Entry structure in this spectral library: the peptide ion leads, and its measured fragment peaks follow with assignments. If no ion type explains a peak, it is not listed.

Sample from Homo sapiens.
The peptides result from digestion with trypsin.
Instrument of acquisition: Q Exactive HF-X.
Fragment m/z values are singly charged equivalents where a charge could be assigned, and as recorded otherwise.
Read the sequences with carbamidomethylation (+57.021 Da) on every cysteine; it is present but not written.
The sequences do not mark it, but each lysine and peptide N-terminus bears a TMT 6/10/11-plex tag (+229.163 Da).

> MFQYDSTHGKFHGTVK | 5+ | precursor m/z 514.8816
101.071 0.19 Imm-Q
110.072 0.65 Imm-H
120.081 0.44 Imm-F
136.076 1.00 Imm-Y
195.088 0.09 int HG
230.171 0.85 cleaved tag
279.098 0.07 int YD
333.217 0.24 a1
361.212 0.87 b1
376.277 0.61 y1
415.288 0.09 int GK
475.346 0.27 y2
480.286 0.18 a2
508.281 0.75 b2
552.347 0.07 int HGK
576.393 0.14 y3
608.344 0.11 a3
615.404 0.08 y4-H2O
633.415 0.50 y4
636.339 0.47 b3
699.418 0.10 int HGKF
770.475 0.22 y5
1331.824 0.43 y8
1450.872 0.12 y9-H2O
1468.883 0.43 y9
1569.927 0.10 y10
1638.954 0.07 y11-H2O
1656.963 0.19 y11
1753.982 0.10 y12-H2O
1771.992 0.19 y12
1935.054 0.13 y13
Estimated probability: 99%

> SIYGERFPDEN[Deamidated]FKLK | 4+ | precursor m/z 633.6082
102.055 0.05 Imm-E
112.087 0.05 Imm-R-NH3
120.081 0.24 Imm-F
136.076 0.14 Imm-Y
213.087 0.05 int PD
230.171 0.74 cleaved tag
317.203 0.10 b1
376.277 0.42 y1
430.287 0.11 b2
489.361 0.09 y2
593.351 0.08 b3
650.372 0.06 b4
779.416 0.05 b5
846.620 0.05 y3
918.490 0.09 b6-NH3
935.517 0.19 b6
993.689 1.00 y4
1108.716 0.09 y5
1237.758 0.14 y6
1294.666 0.29 b9
1352.787 0.05 y7
1423.707 0.06 b10
1449.842 0.21 y8
1538.737 0.66 b11
1596.906 0.06 y9
2531.423 0.91 p
Estimated probability: 99%